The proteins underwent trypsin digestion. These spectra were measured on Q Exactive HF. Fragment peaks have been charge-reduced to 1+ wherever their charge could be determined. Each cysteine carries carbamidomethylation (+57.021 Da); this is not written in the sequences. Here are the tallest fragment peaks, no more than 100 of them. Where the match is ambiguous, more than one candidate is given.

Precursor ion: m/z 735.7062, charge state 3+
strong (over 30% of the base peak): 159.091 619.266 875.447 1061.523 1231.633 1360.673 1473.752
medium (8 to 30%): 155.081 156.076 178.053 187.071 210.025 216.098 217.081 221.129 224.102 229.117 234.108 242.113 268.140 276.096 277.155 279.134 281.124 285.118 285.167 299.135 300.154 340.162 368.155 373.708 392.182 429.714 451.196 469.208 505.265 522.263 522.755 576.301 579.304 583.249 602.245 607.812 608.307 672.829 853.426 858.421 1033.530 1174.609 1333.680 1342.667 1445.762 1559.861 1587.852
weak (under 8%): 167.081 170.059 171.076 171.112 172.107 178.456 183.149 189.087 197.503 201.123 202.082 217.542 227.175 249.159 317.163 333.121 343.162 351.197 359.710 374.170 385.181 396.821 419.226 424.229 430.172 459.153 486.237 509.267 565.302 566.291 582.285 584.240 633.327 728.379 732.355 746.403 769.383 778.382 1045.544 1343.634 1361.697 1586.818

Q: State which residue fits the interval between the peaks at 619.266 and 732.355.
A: The separation is 113.089, consistent with leucine or isoleucine (L/I) at residue mass 113.084.

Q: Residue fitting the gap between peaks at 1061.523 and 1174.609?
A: The residue mass of leucine or isoleucine (L/I) is 113.084, which matches the gap of 113.086.

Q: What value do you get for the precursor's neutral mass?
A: Take the m/z, subtract 1.00728, multiply what remains by 3, and you get 2204.097 Da.

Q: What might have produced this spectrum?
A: QRPGHGLEWIGEILPGSGSTN
Certainty: 0.99

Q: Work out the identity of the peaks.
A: y2 (234.108), y7 (619.266), y8 (732.355), b2 (285.167), b5 (576.301), b6 (633.327), b6++ (317.163), b7 (746.403), b7++ (373.708), b8 (875.447), b9 (1061.523), b10 (1174.609), b11 (1231.633), b12 (1360.673), b13 (1473.752), y2-H2O (216.098), y2-NH3 (217.081), y7-NH3 (602.245), b2-NH3 (268.140), b8-NH3 (858.421), b8-NH3++ (429.714), b9-H2O++ (522.263), b9-NH3++ (522.755), b11-NH3++ (607.812), b12-H2O (1342.667), b12-NH3 (1343.634), b13-H2O++ (728.379), a9 (1033.530), a13 (1445.762), internal-PG (155.081), internal-ST-H2O (171.076), internal-GL (171.112), internal-GE (187.071), internal-ST (189.087), internal-GSG (202.082), internal-PGS-H2O (224.102), internal-IL (227.175), internal-PGS (242.113), internal-PGSG (299.135), internal-GLE (300.154), internal-GLEW (486.237), Imm-W (159.091)

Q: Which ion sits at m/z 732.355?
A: The ion at m/z 732.355 is y8, corresponding to the last 8 residues (LPGSGSTN), charge 1+.

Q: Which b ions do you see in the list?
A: b2, b5, b6, b7, b8, b9, b10, b11, b12 and b13.

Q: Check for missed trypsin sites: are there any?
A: There are none.